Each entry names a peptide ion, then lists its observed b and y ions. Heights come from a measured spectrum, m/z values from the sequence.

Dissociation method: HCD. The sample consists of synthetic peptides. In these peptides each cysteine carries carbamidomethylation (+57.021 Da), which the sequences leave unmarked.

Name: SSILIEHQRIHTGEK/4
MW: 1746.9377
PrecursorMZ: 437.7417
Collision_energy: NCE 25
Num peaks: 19
147.113 50 y1
175.071 237 b2
288.155 29 b3
333.177 21 y3
369.200 39 y9³⁺
401.239 9 b4
412.214 36 y10³⁺
420.738 8 y7²⁺
434.225 37 y4
449.909 367 y11³⁺
484.767 57 y8²⁺
487.604 999 y12³⁺
525.298 771 y13³⁺
534.618 7 b14³⁺
553.297 161 y9²⁺
554.309 302 y14³⁺
617.818 394 y10²⁺
674.360 798 y11²⁺
730.902 532 y12²⁺

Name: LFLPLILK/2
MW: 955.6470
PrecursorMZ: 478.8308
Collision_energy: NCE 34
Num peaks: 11
147.113 151 y1
260.197 214 y2
261.160 830 b2
292.213 108 y5²⁺
348.755 21 y6²⁺
373.281 262 y3
471.297 86 b4
486.365 76 y4
583.418 999 y5
696.502 701 y6
843.570 268 y7

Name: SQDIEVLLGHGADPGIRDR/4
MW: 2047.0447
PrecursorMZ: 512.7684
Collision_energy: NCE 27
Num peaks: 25
175.119 35 y1
216.098 150 b2
331.125 87 b3
357.206 999 y6²⁺
365.188 9 y10³⁺
384.195 9 y11³⁺
421.890 14 y12³⁺
444.209 11 b4
450.238 5 y8²⁺
459.585 24 y13³⁺
478.749 26 y9²⁺
492.607 26 y14³⁺
535.622 68 y15³⁺
547.279 26 y10²⁺
573.316 33 y16³⁺
575.789 126 y11²⁺
611.659 206 y17³⁺
632.331 94 y12²⁺
654.345 6 y18³⁺
668.331 7 b13²⁺
688.873 97 y13²⁺
713.405 87 y6
738.408 42 y14²⁺
785.404 7 b7
802.929 60 y15²⁺

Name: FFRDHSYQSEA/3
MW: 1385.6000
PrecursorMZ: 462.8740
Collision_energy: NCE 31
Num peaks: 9
352.169 299 b5²⁺
395.685 999 b6²⁺
477.217 567 b7²⁺
541.246 604 b8²⁺
566.272 228 b4
584.762 241 b9²⁺
703.331 522 b5
790.363 527 b6
953.426 618 b7

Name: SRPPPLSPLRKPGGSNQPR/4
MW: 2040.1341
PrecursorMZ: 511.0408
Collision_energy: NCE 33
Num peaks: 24
175.119 59 y1
219.627 258 b4²⁺
244.140 99 b2
268.153 305 b5²⁺
272.172 47 y2
324.695 50 b6²⁺
341.193 276 b3
368.211 56 b7²⁺
406.704 35 y8²⁺
436.249 299 y12³⁺
438.246 65 b4
465.260 185 y13³⁺
514.273 21 y4
567.657 61 y16³⁺
600.008 57 y17³⁺
605.344 59 y11²⁺
648.383 234 b6
653.871 999 y12²⁺
658.327 37 y6
697.387 712 y13²⁺
735.415 79 b7
753.929 155 y14²⁺
802.455 86 y15²⁺
812.401 26 y8

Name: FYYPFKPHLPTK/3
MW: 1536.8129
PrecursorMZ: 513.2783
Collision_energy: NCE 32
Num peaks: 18
147.113 67 y1
248.160 51 y2
298.182 6 y5²⁺
311.139 379 b2
345.213 379 y3
346.708 47 y6²⁺
410.756 47 y7²⁺
458.297 92 y4
474.202 25 b3
484.290 59 y8²⁺
532.816 999 y9²⁺
595.356 38 y5
614.348 662 y10²⁺
692.409 526 y6
695.880 70 y11²⁺
820.504 141 y7
967.572 129 y8
1064.625 114 y9